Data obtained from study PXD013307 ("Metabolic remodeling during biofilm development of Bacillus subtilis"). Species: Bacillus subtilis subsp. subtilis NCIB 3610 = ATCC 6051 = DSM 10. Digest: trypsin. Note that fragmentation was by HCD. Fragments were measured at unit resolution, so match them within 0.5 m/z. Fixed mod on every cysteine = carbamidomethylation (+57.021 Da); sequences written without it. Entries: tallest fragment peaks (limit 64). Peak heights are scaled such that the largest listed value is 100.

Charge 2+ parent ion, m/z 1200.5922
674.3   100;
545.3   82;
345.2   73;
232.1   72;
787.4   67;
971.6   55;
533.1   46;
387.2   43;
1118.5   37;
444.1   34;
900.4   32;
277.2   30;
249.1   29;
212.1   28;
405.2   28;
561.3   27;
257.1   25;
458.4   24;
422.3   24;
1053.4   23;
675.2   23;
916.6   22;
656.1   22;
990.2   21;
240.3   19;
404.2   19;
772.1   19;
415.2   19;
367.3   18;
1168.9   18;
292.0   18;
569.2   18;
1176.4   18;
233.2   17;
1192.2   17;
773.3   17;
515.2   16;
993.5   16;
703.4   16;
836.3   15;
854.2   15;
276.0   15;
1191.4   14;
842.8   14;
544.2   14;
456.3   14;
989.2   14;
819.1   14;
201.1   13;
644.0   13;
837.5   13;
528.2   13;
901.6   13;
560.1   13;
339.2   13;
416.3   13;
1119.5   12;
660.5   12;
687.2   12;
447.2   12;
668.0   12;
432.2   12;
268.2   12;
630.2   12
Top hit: LYQQM[+15.9949]GVSDDEFALIESILGR (confidence 99%)
Modified residues: oxidation on M5; Chemical formula: C105H166N26O36S; Calculated mass: 2399.1679 Da; Intensity explained: 50%; Bonds covered: 13 of 20; From protein: Phosphoribosylformylglycinamidine synthase subunit PurL (purL, P12042); Residues: 17-37; Protein's organism: Bacillus subtilis; Residues whose order the peaks leave open: L1-Y2, M5-V7, S8-E11, G20-R21
Peak assignments: y_6 at 674.3 | y_5 at 545.3 | y_3 at 345.2 | y_2 at 232.1 | y_7 at 787.4 | y_9 at 971.6 | b_4 at 533.1 | b_3-H2O at 387.2 | y_10 at 1118.5 | y_8 at 900.4 | b_2 at 277.2 | a_2 at 249.1 | b_3 at 405.2 | y_4 at 458.4 | y_6+i at 675.2 | b_4-H2O at 515.2 | b_7 at 836.3 | y_10+i at 1119.5